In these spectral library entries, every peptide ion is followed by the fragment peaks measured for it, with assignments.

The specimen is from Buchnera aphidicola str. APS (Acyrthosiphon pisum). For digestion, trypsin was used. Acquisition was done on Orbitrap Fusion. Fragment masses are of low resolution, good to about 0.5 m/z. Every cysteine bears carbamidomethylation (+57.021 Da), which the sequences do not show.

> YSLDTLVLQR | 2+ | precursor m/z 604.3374
136.14 (66)
159.12 (35)
223.21 (35) <a(2)>
251.13 (30) <b(2)>
515.42 (44) <y(4)>
535.48 (54)
615.50 (37)
624.53 (29)
628.46 (35) <y(5)>
631.64 (31)
640.30 (31)
678.76 (40)
682.25 (38)
688.58 (37)
696.08 (41)
704.06 (30)
715.83 (30)
721.41 (52)
722.37 (29)
729.53 (54) <y(6)>
730.63 (30) <y(6) M+1>
733.81 (31)
736.09 (31)
737.57 (31)
749.74 (33)
756.00 (38)
757.78 (41)
763.07 (32)
775.15 (30)
784.62 (31)
792.48 (39) <b(7)>
793.84 (32)
798.92 (35)
800.18 (47)
816.07 (44)
826.41 (37)
831.72 (30)
844.61 (98) <y(7)>
845.71 (47) <y(7) M+1>
847.21 (100)
848.15 (55)
849.37 (29)
866.18 (66)
872.00 (30)
885.75 (38)
892.45 (38)
894.52 (31)
896.19 (36)
899.95 (43)
906.43 (31)
907.55 (42)
922.01 (34)
925.48 (29)
951.41 (32)
957.53 (55) <y(8)>
958.67 (33) <y(8) M+1>
963.89 (34)
1005.54 (41)
1044.58 (54) <y(9)>
1071.38 (32)
1073.71 (31)
1101.12 (30)
1133.95 (40)
1151.07 (39)
Assignment confidence: confident, 99%

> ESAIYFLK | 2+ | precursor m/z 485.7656
120.08 (57) <Imm-F>
121.06 (7)
126.10 (16)
129.09 (32) <y(1)-18>
130.08 (29)
136.12 (100) <Imm-Y>
137.21 (11)
147.14 (42) <y(1)>
157.05 (26)
159.12 (9)
169.11 (8)
171.16 (43)
175.03 (11)
176.12 (10)
179.17 (7)
181.13 (10)
185.08 (11)
189.04 (11) <a(2)>
199.15 (40) <b(2)-18>
201.10 (13)
224.06 (9)
233.15 (34)
234.17 (8)
242.27 (8) <y(2)-18>
249.21 (34)
250.23 (7)
260.19 (54) <a(3) or y(2)>
261.20 (25)
270.20 (18) <b(3)-18>
277.21 (15)
283.13 (28)
311.09 (36)
312.02 (8)
348.20 (11)
355.19 (26)
358.27 (11)
361.15 (15)
383.30 (18) <b(4)-18>
387.68 (13)
388.38 (7)
407.41 (47) <y(3)>
408.42 (11) <y(3) M+1>
424.27 (17)
461.42 (26)
467.37 (14)
468.29 (10)
570.39 (98) <y(4)>
571.36 (23) <y(4) M+1>
587.36 (22)
588.38 (10)
644.50 (9)
661.41 (30)
662.39 (16)
683.51 (30) <y(5)>
685.42 (10)
700.35 (11)
754.50 (19) <y(6)>
755.61 (7) <y(6) M+1>
771.46 (30)
772.45 (18)
774.52 (22)
775.54 (14)
841.47 (9) <y(7)>
921.66 (12)
Assignment confidence: confident, 99%

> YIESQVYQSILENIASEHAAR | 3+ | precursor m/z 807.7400
136.19 (86) <Imm-Y>
249.15 (100)
277.18 (37) <b(2)>
670.28 (35) <y(6)>
685.55 (36)
724.08 (41)
725.02 (33)
736.97 (31)
741.50 (56) <y(7)>
765.60 (33)
811.10 (40)
813.98 (31)
837.22 (32)
839.32 (40)
843.91 (46)
851.54 (30) <y(15)^2>
852.66 (33)
854.54 (49) <y(8)>
874.70 (30)
884.02 (36)
899.40 (39)
901.40 (53) <y(16)^2>
905.44 (37)
908.96 (29)
912.35 (32)
917.94 (42)
927.35 (36)
930.15 (33)
931.18 (45)
943.73 (36)
955.28 (32)
959.30 (30)
963.77 (36)
965.57 (48)
968.69 (41) <y(9)>
970.65 (37)
971.79 (40)
975.97 (36)
978.13 (37)
989.81 (37)
1009.28 (43)
1011.51 (33) <b(8)>
1026.24 (42)
1040.61 (31)
1052.45 (29)
1055.39 (33)
1064.18 (32)
1073.13 (55) <y(19)^2>
1074.29 (31)
1076.93 (31)
1080.62 (32)
1088.79 (33) <b(19)^2>
1097.81 (59) <y(10)>
1106.32 (36)
1111.86 (31)
1149.72 (30)
1163.99 (34)
1191.04 (35)
1198.49 (30)
1209.04 (29)
1210.91 (60) <y(11)>
1265.31 (40)
1302.43 (34)
1463.68 (30)
Assignment confidence: confident, 99%

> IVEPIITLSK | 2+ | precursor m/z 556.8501
120.12 (27)
129.09 (13) <y(1)-18>
130.19 (9)
136.12 (32)
137.13 (6)
143.20 (6)
147.20 (11) <y(1)>
169.04 (6)
171.20 (7)
183.22 (14)
185.16 (100) <a(2)>
186.15 (13)
199.14 (13)
201.13 (11)
207.11 (8)
209.08 (6)
211.21 (13)
213.17 (68) <b(2)>
214.10 (9)
215.19 (6)
229.07 (12)
233.16 (9)
234.17 (14) <y(2)>
235.17 (9)
261.02 (7)
283.18 (9)
294.18 (11)
297.24 (11)
309.07 (6)
315.19 (6)
324.39 (7)
342.21 (14) <b(3)>
347.24 (11) <y(3)>
386.45 (23) <y(7)^2>
407.30 (16)
425.30 (13)
426.30 (11)
448.26 (33) <y(4)>
449.16 (5) <y(4) M+1>
518.32 (12)
520.39 (8)
536.16 (16)
538.36 (11)
539.34 (6)
554.09 (5)
561.45 (27) <y(5)>
564.49 (5)
596.36 (15)
597.36 (10)
600.36 (10)
601.37 (6)
621.36 (5)
649.44 (5)
674.54 (11) <y(6)>
709.44 (15)
771.52 (74) <y(7)>
772.47 (18) <y(7) M+1>
822.57 (7)
825.60 (6)
882.64 (14)
900.61 (62) <y(8)>
901.69 (13) <y(8) M+1>
999.63 (13) <y(9)>
1000.60 (6) <y(9) M+1>
Assignment confidence: confident, 99%

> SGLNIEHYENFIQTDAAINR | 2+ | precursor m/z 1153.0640
129.08 (43)
136.12 (40) <Imm-Y>
173.09 (26)
175.20 (46) <y(1)>
185.24 (34)
193.07 (46)
213.27 (38)
221.04 (42)
272.27 (20) <y(2)-17>
289.23 (26) <y(2)>
290.19 (24)
308.19 (20)
361.23 (25)
372.11 (67) <b(4)>
373.19 (23) <b(4) M+1>
389.30 (20)
432.28 (48)
457.30 (29) <a(5)>
468.29 (22) <b(5)-17>
531.51 (21)
544.42 (100) <y(5)>
595.46 (23)
685.62 (21)
706.34 (19)
717.34 (43)
723.31 (34)
751.43 (34) <b(7)>
760.55 (21) <y(7)>
847.05 (42)
847.98 (19)
867.44 (22)
870.45 (24) <y(8)-18>
886.55 (18) <a(8)>
888.52 (39) <y(8)>
903.14 (39)
904.21 (36)
911.82 (25)
914.54 (28) <b(8)>
924.49 (58)
925.48 (21)
926.45 (34)
959.20 (21)
966.65 (19)
968.01 (27)
1001.50 (34) <y(9)>
1005.69 (21)
1024.48 (26) <y(17)^2>
1040.16 (26)
1043.54 (27) <b(9)>
1124.61 (22)
1125.69 (18)
1126.64 (18)
1127.54 (28)
1128.73 (19)
1144.37 (51) <precursor-18^2>
1145.28 (21)
1262.71 (31) <y(11)>
1344.66 (59)
1345.63 (18)
1346.61 (23)
1391.78 (21) <y(12)>
1554.82 (27) <y(13)>
1556.03 (25)
1692.00 (19) <y(14)>
Assignment confidence: confident, 99%